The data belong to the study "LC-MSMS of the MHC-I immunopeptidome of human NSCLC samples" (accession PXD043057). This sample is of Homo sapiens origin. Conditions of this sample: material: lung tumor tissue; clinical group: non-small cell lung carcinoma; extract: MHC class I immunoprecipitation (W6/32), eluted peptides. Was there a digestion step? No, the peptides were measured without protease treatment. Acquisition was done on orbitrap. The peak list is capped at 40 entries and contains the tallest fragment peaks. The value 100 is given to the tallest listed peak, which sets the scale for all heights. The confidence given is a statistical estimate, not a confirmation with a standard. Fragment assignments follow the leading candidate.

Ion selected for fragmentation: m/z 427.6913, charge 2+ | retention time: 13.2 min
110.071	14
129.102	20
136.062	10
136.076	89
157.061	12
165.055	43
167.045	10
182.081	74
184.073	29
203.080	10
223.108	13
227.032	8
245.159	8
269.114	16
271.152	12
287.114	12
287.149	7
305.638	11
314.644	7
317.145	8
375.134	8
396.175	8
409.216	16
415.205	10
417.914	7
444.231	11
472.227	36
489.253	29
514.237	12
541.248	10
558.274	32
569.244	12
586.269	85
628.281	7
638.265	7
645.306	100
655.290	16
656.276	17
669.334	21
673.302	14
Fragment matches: 182.081 [y1], 269.114 [y2], 271.152 [b3], 415.205 [b5], 472.227 [b6], 586.269 [b7], 673.302 [b8], 569.244 [b7-NH3], 655.290 [b8-H2O], 656.276 [b8-NH3], 444.231 [a6], 558.274 [a7], 645.306 [a8], 136.076 [immonium Y]
Hits:
#1 GGRSGGNSY: 98%
Modified residues: none
Calculated monoisotopic mass: 853.3678 Da
Share of listed intensity explained: 60%
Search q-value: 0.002
Protein: Interleukin enhancer-binding factor 3 (ILF3, Q12906)
Residues: 813-821
Organism: Homo sapiens
Neutral mass: 853.368 Da